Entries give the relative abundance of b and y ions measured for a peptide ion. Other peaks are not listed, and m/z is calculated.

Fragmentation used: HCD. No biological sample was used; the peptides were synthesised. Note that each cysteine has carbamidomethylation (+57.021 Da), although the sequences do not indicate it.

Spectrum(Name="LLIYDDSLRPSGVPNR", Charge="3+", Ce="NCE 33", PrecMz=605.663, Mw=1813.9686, mzs=[175.119, 193.611, 227.175, 289.162, 340.259, 363.698, 386.215, 441.749, 485.283, 498.291, 541.807, 542.305, 599.320, 629.337, 656.834, 726.389, 738.365, 794.908, 851.450], intensities=[4.8, 0.2, 39.2, 0.2, 2.8, 0.7, 3.3, 1.1, 0.3, 1.7, 20.1, 13.1, 22.7, 0.5, 31.2, 10.3, 88.5, 100.0, 14.2], annotation=["y1", "y3 2+", "b2", "y2", "b3", "y7 2+", "y3", "y8 2+", "y4", "y9 2+", "y10 2+", "y5", "y11 2+", "y6", "y12 2+", "y7", "y13 2+", "y14 2+", "y15 2+"])

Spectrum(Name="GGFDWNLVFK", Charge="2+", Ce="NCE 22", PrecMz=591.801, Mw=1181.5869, mzs=[115.050, 147.113, 262.119, 294.181, 377.146, 393.250, 403.732, 461.245, 506.334, 534.779, 563.290, 620.377, 677.268, 790.352, 806.456, 889.420, 921.483, 1036.489, 1068.551], intensities=[3.0, 24.9, 30.7, 71.7, 40.2, 29.2, 1.1, 3.7, 14.6, 66.9, 3.3, 44.5, 3.5, 8.9, 75.5, 16.4, 100.0, 10.4, 5.2], annotation=["b2", "y1", "b3", "y2", "b4", "y3", "y6 2+", "y7 2+", "y4", "y8 2+", "y9 2+", "y5", "b6", "b7", "y6", "b8", "y7", "b9", "y8"])

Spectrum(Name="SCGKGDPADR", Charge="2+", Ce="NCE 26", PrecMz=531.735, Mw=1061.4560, mzs=[175.119, 248.070, 408.204, 458.236, 488.219, 605.235, 630.284, 758.379, 815.401, 888.352], intensities=[25.6, 17.1, 14.8, 100.0, 16.4, 73.2, 31.5, 9.6, 29.4, 14.7], annotation=["y1", "b2", "y8 2+", "y4", "y9 2+", "b6", "y6", "y7", "y8", "b9"])

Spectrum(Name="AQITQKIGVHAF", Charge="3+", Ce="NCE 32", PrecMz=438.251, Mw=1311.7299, mzs=[166.086, 200.103, 237.123, 313.187, 322.182, 374.182, 386.229, 414.235, 450.259, 473.251, 500.782, 530.272, 542.293, 557.324, 621.354, 643.356, 771.451, 899.510, 1000.557], intensities=[100.0, 55.5, 17.6, 4.2, 7.0, 36.6, 5.2, 2.2, 4.2, 3.4, 23.7, 41.3, 2.7, 8.3, 3.5, 31.8, 34.6, 8.3, 14.2], annotation=["y1", "b2", "y2", "b3", "y6 2+", "y3", "y7 2+", "b4", "y8 2+", "y4", "y9 2+", "y5", "b5", "y10 2+", "y11 2+", "y6", "y7", "y8", "y9"])

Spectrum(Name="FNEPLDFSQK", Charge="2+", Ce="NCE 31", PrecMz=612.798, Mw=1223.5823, mzs=[147.113, 262.119, 275.171, 362.203, 391.161, 417.721, 509.272, 601.298, 624.299, 737.383, 834.436, 963.478, 1077.521], intensities=[61.9, 70.4, 7.2, 12.3, 24.3, 13.9, 19.4, 10.7, 19.4, 17.6, 100.0, 27.3, 14.1], annotation=["y1", "b2", "y2", "y3", "b3", "y7 2+", "y4", "b5", "y5", "y6", "y7", "y8", "y9"])

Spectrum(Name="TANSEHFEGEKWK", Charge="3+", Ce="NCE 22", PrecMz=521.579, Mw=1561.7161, mzs=[147.113, 173.092, 287.135, 320.638, 324.179, 333.192, 374.167, 394.172, 458.693, 462.235, 530.764, 595.285, 615.773, 638.801, 640.269, 647.351, 695.823, 731.341, 776.394, 923.462], intensities=[0.9, 23.5, 1.3, 0.3, 0.9, 0.5, 0.6, 0.7, 1.2, 1.8, 2.4, 2.9, 0.4, 12.5, 0.6, 1.3, 100.0, 14.1, 0.8, 0.8], annotation=["y1", "b2", "b3", "b6 2+", "y5 2+", "y2", "b4", "b7 2+", "b8 2+", "y7 2+", "y8 2+", "y9 2+", "b11 2+", "y10 2+", "b6", "y5", "y11 2+", "y12 2+", "y6", "y7"])

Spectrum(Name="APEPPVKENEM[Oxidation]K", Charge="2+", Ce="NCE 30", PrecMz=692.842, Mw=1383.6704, mzs=[147.113, 169.097, 294.148, 298.140, 395.193, 495.750, 544.276, 591.314, 657.324, 666.276, 794.371, 990.492, 1087.545, 1091.537, 1216.588], intensities=[11.4, 19.8, 11.5, 20.8, 2.3, 6.9, 100.0, 1.9, 11.2, 2.1, 8.8, 12.6, 31.5, 6.5, 6.3], annotation=["y1", "b2", "y2", "b3", "b4", "y8 2+", "y9 2+", "b6", "y11 2+", "y5", "y6", "y8", "y9", "b10", "y10"])

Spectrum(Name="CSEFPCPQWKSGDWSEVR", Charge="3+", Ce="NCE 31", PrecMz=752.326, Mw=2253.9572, mzs=[175.119, 248.070, 274.187, 377.113, 403.230, 490.262, 524.181, 532.262, 625.302, 676.341, 689.331, 737.857, 781.264, 817.873, 848.390, 866.399, 935.422, 939.933, 1004.455, 1047.971, 1063.517, 1249.596, 1377.655, 1474.707], intensities=[13.5, 44.3, 22.9, 73.8, 1.3, 6.5, 9.4, 5.6, 8.5, 33.0, 3.1, 84.6, 1.4, 21.9, 16.6, 100.0, 44.8, 32.2, 9.7, 6.4, 22.9, 16.4, 2.6, 21.1], annotation=["y1", "b2", "y2", "b3", "y3", "y4", "b4", "y9 2+", "y10 2+", "y5", "y11 2+", "y12 2+", "b6", "y13 2+", "y7", "y14 2+", "y8", "y15 2+", "y16 2+", "y17 2+", "y9", "y10", "y11", "y12"])

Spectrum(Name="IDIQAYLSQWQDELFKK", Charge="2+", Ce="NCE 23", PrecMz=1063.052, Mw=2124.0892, mzs=[147.113, 275.208, 342.202, 422.276, 470.261, 535.360, 541.298, 664.403, 704.361, 779.430, 817.445, 828.425, 892.454, 904.477, 907.488, 948.996, 1006.510, 1093.568, 1218.615, 1221.626, 1308.658, 1421.742, 1461.701, 1584.806, 1655.843], intensities=[5.4, 16.2, 3.2, 13.8, 13.2, 11.3, 24.8, 37.0, 36.6, 14.5, 29.9, 12.0, 23.9, 4.1, 15.0, 100.0, 10.8, 26.5, 3.8, 15.1, 47.4, 19.6, 10.1, 16.0, 8.6], annotation=["y1", "y2", "b3", "y3", "b4", "y4", "b5", "y5", "b6", "y6", "b7", "y13 2+", "y14 2+", "b8", "y7", "y15 2+", "y16 2+", "y8", "b10", "y9", "y10", "y11", "b12", "y12", "y13"])

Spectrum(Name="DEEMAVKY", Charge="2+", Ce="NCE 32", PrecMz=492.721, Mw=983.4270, mzs=[182.081, 240.644, 245.077, 306.165, 310.176, 374.119, 409.245, 480.282, 505.160, 576.197, 611.322, 675.265, 740.365, 869.407], intensities=[26.5, 0.8, 87.7, 1.2, 100.0, 43.8, 22.1, 32.1, 9.6, 10.9, 31.1, 1.5, 35.3, 0.9], annotation=["y1", "y4 2+", "b2", "y5 2+", "y2", "b3", "y3", "y4", "b4", "b5", "y5", "b6", "y6", "y7"])

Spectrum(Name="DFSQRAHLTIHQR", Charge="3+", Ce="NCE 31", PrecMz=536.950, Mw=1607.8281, mzs=[175.119, 220.622, 263.103, 277.164, 303.178, 327.688, 350.135, 384.230, 421.699, 440.236, 452.759, 478.241, 488.278, 528.765, 553.320, 566.328, 585.307, 630.358, 634.294, 654.368, 673.874, 705.331, 717.865, 747.408, 767.452, 842.390, 955.474, 1169.606], intensities=[25.0, 6.9, 10.5, 3.2, 10.4, 5.8, 1.9, 12.9, 48.8, 33.1, 2.5, 19.5, 2.1, 19.3, 28.7, 5.3, 2.2, 10.6, 6.4, 69.6, 100.0, 12.2, 2.4, 4.0, 23.0, 25.1, 2.8, 2.1], annotation=["y1", "y3 2+", "b2", "y4 2+", "y2", "y5 2+", "b3", "y6 2+", "b7 2+", "y3", "y7 2+", "b8 2+", "y8 2+", "b9 2+", "y4", "y9 2+", "b10 2+", "y10 2+", "b5", "y5", "y11 2+", "b6", "b12 2+", "y12 2+", "y6", "b7", "b8", "b10"])